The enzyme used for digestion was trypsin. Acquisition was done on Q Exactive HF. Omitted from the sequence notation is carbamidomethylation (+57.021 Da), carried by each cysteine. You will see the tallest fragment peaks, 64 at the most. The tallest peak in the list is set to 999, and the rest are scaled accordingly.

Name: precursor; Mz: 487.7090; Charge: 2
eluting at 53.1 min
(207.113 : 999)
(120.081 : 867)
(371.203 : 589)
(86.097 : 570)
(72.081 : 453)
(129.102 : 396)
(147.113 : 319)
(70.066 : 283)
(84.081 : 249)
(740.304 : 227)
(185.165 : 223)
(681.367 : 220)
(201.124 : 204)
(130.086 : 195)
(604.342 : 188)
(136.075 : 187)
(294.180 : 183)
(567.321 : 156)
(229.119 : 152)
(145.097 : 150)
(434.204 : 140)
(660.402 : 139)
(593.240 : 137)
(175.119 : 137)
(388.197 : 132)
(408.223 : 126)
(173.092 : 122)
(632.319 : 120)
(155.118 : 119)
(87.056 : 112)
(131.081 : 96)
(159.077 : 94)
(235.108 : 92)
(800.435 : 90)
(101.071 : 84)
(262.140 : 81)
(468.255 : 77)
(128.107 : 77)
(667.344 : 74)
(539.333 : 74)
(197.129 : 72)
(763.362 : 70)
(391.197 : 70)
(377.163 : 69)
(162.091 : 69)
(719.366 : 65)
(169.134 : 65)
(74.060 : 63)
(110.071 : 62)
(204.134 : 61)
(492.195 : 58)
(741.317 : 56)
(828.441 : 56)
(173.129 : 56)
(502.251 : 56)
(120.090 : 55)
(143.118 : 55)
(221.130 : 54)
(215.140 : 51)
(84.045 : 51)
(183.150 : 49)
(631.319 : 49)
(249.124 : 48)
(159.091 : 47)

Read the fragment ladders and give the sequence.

A neutral mass of 973.403 Da follows from the precursor at m/z 487.7090 with charge 2+.

Reading from the C-terminal end, the y series starts at water plus a proton (19.018):
y1 147.113: +128.095 = K
y2 262.140: +115.027 = D
y3 377.163: +115.023 = D
y4 492.195: +115.032 = D
y5 593.240: +101.045 = T
y6 740.304: +147.064 = F
Between the last y ion and the whole peptide (MH+): 234.11 = maybe A + Y, or F + S, or H + P; order not shown

Reading, N- to C-terminus: <234.11>FTDDDK (unresolved stretches are given as masses).

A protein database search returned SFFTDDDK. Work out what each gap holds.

234.11 Da is SF, whose residues add up to 234.100.
Total: 973.403 Da calculated, 973.403 Da from the precursor.

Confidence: almost certain, 99%
What each peak is: a2 = 207.113, imm(F) = 120.081, y1-H2O = 129.102, y1 = 147.113, imm(K-NH3) = 84.081, y6 = 740.304, y1-NH3 = 130.086, y5 = 593.240, b2 = 235.108, y2 = 262.140, y3 = 377.163, imm(T) = 74.060, y4 = 492.195